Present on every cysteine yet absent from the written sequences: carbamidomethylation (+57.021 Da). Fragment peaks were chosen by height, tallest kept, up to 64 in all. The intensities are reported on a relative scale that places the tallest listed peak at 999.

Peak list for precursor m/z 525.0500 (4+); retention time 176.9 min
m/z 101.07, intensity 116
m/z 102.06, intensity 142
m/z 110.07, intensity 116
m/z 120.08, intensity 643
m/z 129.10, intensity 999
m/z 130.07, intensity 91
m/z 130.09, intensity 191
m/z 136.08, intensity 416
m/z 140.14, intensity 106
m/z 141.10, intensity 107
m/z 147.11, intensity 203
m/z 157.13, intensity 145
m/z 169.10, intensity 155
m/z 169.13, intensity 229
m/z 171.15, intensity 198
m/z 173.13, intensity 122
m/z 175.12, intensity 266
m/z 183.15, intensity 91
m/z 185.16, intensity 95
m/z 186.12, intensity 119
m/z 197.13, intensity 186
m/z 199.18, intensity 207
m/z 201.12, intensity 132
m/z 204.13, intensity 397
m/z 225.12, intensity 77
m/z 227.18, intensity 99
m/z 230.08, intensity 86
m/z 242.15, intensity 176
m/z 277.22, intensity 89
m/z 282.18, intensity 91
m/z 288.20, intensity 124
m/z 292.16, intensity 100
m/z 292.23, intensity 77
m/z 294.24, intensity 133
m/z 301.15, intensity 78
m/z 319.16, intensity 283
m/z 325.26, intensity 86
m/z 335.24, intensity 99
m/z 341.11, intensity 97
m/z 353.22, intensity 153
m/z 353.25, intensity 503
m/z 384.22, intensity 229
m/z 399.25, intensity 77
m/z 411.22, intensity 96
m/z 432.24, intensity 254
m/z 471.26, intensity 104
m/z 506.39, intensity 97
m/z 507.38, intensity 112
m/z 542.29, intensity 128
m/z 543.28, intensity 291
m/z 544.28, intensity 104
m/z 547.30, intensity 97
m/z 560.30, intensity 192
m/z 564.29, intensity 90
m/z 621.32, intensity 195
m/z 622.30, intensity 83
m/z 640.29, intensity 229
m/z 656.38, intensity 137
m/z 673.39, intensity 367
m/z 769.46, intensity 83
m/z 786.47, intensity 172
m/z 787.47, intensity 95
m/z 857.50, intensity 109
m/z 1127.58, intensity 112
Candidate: YKPVPALENDLALLQLDGK - 90%
Mods: none
Matched intensity: 49%
Backbone bonds with an ion: 12 of 18
Protein's organism: Homo sapiens
Observed mass: 2096.171 Da
Order taken from the database: Y1-K2, P3-A6, E8-D10
Ions assigned: 101.07 -> immonium Q, 102.06 -> immonium E, 129.10 -> y1-H2O, 130.09 -> y1-NH3, 136.08 -> immonium Y, 147.11 -> y1, 186.12 -> y2-H2O, 204.13 -> y2, 282.18 -> internal-PAL, 292.16 -> b2, 301.15 -> y3-H2O, 319.16 -> y3, 411.22 -> internal-PALE, 432.24 -> y4, 471.26 -> b4-NH3, 542.29 -> y5-H2O, 543.28 -> y5-NH3, 560.30 -> y5, 564.29 -> b10++, 640.29 -> internal-PALEND, 656.38 -> b6, 673.39 -> y6, 769.46 -> b7, 786.47 -> y7, 857.50 -> y8, 1127.58 -> b10

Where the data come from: The sample was taken from Homo sapiens. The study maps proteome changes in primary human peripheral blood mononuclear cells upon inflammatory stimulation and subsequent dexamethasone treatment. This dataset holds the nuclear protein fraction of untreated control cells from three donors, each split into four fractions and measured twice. Experimental condition: material: peripheral blood mononuclear cells; treatment: untreated control; extract: nuclear proteins; method: Q Exactive LC-MS/MS. Peptides were produced with trypsin as the protease. Fragmentation was done with HCD.